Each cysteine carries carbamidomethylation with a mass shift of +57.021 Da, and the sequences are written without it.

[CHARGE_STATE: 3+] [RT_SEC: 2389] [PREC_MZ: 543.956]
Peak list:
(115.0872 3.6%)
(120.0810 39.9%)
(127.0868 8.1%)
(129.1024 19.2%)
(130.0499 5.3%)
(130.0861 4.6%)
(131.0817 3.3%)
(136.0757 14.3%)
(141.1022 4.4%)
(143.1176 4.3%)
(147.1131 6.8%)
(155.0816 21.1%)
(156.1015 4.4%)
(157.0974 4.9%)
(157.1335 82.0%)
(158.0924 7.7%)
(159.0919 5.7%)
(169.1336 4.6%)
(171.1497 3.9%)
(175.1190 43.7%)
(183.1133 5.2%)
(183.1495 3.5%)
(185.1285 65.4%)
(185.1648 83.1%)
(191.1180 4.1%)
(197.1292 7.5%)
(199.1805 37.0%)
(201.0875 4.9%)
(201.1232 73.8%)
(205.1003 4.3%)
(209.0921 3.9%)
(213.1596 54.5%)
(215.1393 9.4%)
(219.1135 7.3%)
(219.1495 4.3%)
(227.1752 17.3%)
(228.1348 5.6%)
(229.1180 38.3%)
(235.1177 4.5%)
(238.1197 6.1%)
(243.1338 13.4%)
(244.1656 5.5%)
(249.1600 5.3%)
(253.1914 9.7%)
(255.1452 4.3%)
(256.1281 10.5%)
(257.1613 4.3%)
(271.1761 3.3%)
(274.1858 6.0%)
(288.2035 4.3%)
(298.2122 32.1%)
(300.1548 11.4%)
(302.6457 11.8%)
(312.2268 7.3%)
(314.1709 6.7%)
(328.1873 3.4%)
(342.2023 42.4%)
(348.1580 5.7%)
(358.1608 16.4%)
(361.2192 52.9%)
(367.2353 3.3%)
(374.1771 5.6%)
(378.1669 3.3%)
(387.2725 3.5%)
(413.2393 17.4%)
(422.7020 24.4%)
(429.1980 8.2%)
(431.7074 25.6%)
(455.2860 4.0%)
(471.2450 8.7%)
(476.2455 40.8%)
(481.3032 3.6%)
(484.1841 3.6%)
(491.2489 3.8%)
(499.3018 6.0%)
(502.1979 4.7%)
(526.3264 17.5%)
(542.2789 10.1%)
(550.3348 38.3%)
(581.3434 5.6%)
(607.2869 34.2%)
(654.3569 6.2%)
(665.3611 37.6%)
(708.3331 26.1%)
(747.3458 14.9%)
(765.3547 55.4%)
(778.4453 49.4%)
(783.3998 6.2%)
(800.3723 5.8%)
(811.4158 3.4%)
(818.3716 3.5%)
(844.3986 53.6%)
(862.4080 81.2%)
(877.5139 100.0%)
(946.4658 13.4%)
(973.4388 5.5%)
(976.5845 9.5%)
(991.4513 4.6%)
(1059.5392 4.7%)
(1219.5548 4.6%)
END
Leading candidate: ALLIDLEPGTMDSVR
Assignment confidence: near certain
Could also be: -
Mods: none
Molecular formula: C70H120N18O24S
Monoisotopic mass: 1628.8444 Da
Cleavages seen: 13 of 14
Protein: Tubulin beta-3 chain (TUB-3, Q9NFZ5)
Position in protein: 63-77
Neutral mass: 1628.846 Da
What each peak is: a2 = 157.1335 | y1-NH3 = 158.0924 | y1 = 175.1190 | b2 = 185.1285 | internal-PGT-H2O = 238.1197 | internal-PGT = 256.1281 | y2-NH3 = 257.1613 | y2 = 274.1858 | b3 = 298.2122 | internal-LID = 342.2023 | internal-DLE = 358.1608 | y3 = 361.2192 | y7-H2O++ = 374.1771 | y8-H2O++ = 422.7020 | y8++ = 431.7074 | internal-LLID = 455.2860 | internal-IDLE = 471.2450 | y4 = 476.2455 | internal-PGTMD = 502.1979 | b5 = 526.3264 | y5 = 607.2869 | y6 = 708.3331 | y7-H2O = 747.3458 | y7 = 765.3547 | y8-H2O = 844.3986 | y8 = 862.4080 | y9-H2O = 973.4388 | y9 = 991.4513 | y11 = 1219.5548

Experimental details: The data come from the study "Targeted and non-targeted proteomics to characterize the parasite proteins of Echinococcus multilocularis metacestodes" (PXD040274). In terms of species, the sample is from Echinococcus multilocularis. The sample: material: metacestode vesicle tissue; method: nanoLC C18, Q Exactive, data-dependent label-free. The digestion used trypsin. Fragmentation by HCD.